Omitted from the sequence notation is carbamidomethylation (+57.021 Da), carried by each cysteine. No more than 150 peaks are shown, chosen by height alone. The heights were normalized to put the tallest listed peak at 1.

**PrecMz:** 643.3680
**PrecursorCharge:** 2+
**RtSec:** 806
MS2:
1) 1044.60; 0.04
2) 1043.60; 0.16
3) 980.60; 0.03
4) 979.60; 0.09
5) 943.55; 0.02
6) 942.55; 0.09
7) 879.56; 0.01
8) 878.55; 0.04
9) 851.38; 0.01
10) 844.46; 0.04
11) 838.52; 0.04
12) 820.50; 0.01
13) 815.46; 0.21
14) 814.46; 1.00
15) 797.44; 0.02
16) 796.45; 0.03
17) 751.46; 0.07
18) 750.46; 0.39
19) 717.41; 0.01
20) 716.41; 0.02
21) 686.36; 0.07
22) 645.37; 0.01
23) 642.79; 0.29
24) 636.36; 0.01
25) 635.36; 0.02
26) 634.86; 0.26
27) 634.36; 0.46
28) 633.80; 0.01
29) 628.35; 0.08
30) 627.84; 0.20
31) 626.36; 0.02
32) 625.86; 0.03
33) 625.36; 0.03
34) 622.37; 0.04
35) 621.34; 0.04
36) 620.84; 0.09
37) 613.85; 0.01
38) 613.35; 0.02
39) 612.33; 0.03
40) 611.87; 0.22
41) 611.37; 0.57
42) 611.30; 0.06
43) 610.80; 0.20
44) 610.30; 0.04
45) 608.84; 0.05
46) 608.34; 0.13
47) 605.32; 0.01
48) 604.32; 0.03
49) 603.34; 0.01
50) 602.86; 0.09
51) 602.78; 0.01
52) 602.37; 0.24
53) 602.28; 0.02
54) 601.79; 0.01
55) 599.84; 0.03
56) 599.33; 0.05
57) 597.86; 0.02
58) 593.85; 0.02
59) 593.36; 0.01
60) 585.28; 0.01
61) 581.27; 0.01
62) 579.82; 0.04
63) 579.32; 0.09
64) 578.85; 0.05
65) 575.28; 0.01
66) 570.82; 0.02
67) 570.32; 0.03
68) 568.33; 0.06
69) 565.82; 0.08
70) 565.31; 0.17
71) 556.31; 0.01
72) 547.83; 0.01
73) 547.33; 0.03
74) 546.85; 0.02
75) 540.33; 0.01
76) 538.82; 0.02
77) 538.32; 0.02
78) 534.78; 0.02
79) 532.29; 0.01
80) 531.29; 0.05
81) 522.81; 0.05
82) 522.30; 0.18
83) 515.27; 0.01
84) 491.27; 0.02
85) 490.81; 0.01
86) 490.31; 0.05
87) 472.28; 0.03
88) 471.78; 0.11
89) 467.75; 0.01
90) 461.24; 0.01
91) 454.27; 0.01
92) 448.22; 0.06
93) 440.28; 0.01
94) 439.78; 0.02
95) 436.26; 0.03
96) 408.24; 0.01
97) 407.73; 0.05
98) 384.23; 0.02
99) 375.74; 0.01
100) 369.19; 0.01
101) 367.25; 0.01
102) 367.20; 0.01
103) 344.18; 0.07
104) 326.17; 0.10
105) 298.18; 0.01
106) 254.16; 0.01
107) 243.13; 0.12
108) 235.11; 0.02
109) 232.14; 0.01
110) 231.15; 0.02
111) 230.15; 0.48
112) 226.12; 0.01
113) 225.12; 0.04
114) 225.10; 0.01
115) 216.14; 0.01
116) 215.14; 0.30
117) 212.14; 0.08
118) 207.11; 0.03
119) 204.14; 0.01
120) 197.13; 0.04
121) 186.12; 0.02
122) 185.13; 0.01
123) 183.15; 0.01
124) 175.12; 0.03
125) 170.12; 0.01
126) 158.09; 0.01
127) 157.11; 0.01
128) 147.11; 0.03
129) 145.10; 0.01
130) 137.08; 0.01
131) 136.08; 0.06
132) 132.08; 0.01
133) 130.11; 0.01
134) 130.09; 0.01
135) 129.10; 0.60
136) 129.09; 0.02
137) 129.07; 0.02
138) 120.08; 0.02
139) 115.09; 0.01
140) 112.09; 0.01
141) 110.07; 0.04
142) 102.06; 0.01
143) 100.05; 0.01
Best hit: EITKPLRPM[Oxidation]GK
Confidence: confident
Mods: oxidation on M9 | Explained intensity: 61% | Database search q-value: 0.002 | Order not fixed by the main ion series: P5-L6, P8-M9
Peak labels: 147.11 y1, 204.14 y2, 448.22 y4, 604.32 y5, 814.46 y7, 407.73 y7(2+), 942.55 y8, 471.78 y8(2+), 1043.60 y9, 522.30 y9(2+), 578.85 y10(2+), 243.13 b2, 344.18 b3, 838.52 b7, 570.32 b10(2+), 129.10 y1-H2O, 130.09 y1-NH3, 186.12 y2-H2O, 384.23 y4-CH4SO, 540.33 y5-CH4SO, 750.46 y7-CH4SO, 797.44 y7-NH3, 878.55 y8-CH4SO, 439.78 y8-CH4SO(2+), 979.60 y9-CH4SO, 490.31 y9-CH4SO(2+), 546.85 y10-CH4SO(2+), 225.12 b2-H2O, 326.17 b3-H2O, 454.27 b4-H2O, 820.50 b7-H2O, 102.06 a1, 215.14 a2, 611.37 precursor-CH4SO(2+), 634.36 precursor-H2O(2+), 367.25 int. PLR, 112.09 imm R-NH3, 130.11 y1-H2O M+1, 216.14 a2 M+1, 408.24 y7(2+) M+1, 440.28 y8-CH4SO(2+) M+1, 472.28 y8(2+) M+1, 490.81 y9-CH4SO(2+) M+1, 522.81 y9(2+) M+1, 605.32 y5 M+1, 611.87 precursor-CH4SO(2+) M+1, 634.86 precursor-H2O(2+) M+1, 635.36 precursor-H2O(2+) M+2, 751.46 y7-CH4SO M+1, 815.46 y7 M+1, 879.56 y8-CH4SO M+1, 943.55 y8 M+1, 980.60 y9-CH4SO M+1, 1044.60 y9 M+1

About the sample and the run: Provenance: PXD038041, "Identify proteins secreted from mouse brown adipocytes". Taxon: Mus musculus. Sample details: strain: immortalized brown preadipocytes; material: conditioned medium of differentiated brown adipocytes; medium: serum-free medium, 24 h; extract: 3-kDa concentrated secreted proteins, in-gel tryptic digest. Digest: trypsin. MS/MS acquired on Q Exactive.